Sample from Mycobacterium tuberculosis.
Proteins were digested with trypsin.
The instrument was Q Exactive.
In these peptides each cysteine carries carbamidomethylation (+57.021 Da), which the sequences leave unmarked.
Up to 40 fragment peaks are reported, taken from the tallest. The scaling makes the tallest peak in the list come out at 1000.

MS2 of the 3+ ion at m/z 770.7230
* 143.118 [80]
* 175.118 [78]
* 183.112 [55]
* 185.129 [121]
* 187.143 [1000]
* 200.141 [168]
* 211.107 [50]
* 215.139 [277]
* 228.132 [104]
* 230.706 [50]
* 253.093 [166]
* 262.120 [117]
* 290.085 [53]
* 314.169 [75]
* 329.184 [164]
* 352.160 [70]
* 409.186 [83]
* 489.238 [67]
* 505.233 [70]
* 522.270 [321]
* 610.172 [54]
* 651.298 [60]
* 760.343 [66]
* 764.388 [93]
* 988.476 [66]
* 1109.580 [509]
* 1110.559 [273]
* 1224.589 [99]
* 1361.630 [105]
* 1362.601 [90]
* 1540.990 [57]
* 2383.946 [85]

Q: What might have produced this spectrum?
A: {"TLNINFFVHDPFTLEPYSR": "99%"}

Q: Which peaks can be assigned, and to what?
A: y1 175.118, a2 187.143, internal LN-CO 200.141, b2 215.139, internal LN 228.132, internal HD 253.093, internal NF 262.120, b3 329.184, internal VHD 352.160, internal NFF 409.186, y4-NH3 505.233, y4 522.270, y5 651.298, y6 764.388, y9 1109.580, y10 1224.589, y11 1361.630

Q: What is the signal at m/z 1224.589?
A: Peak m/z 1224.589 -> y10: the last 10 residues (DPFTLEPYSR), charge 1+.